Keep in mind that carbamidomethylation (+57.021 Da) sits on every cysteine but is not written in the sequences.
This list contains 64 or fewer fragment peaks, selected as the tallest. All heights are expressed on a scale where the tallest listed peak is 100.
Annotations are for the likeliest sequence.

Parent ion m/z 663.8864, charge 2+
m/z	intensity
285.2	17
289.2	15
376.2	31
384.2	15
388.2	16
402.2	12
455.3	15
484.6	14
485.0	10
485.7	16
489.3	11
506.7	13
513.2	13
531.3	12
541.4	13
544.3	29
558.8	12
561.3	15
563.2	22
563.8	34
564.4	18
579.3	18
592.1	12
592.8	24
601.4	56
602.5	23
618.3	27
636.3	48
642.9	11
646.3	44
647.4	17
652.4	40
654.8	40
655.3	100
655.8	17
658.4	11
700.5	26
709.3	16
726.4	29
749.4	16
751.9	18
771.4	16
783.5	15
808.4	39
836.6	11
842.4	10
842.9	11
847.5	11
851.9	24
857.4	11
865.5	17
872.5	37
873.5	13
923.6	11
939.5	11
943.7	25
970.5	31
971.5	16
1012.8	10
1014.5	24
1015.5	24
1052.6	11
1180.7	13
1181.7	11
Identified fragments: y(3) +LQK at 388.2; y(5) +GV at 544.3; y(6) +G at 601.4; y(7) +V at 700.5; y(8) +A at 771.4; y(9) +T at 872.5; y(10) +A at 943.7; b(3) +VGQ at 285.2; b(4) +V at 384.2; b(5) +A at 455.3; b(8) +TAV at 726.4; b(9) +G at 783.5; b(11) +GV at 939.5; b(12) +L at 1052.6; b(13) +Q at 1180.7; p-H2O²⁺ at 655.3; y(6) M+1 at 602.5; y(9) M+1 at 873.5; b(13) M+1 at 1181.7
Peptide: VGQVATAVGGVLQK
Estimated probability: 99%
Modified residues: none; Formula: C58H103N17O18; Calculated mass: 1325.7667 Da; Precursor mass error: -6.4 ppm; Matched intensity: 35%; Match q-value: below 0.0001; Protein match: ENTH domain-containing protein (AB1Y20_004142, A0AB34J5W1); Location: 199-212; Neutral mass: 1325.758 Da; Residues the ladder does not order: V1-Q3, G10-V11

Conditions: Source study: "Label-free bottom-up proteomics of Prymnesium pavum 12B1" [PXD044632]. The specimen is from Prymnesium parvum. Experimental condition: strain: 12B1; material: lyophilized cell pellet; extract: tryptic peptides (urea/SDS lysate). Peptides were generated by digestion with trypsin. The peptide ions were fragmented by CID; the mass spectrometer was Orbitrap Fusion. Expect fragment mass errors of up to 0.5 m/z.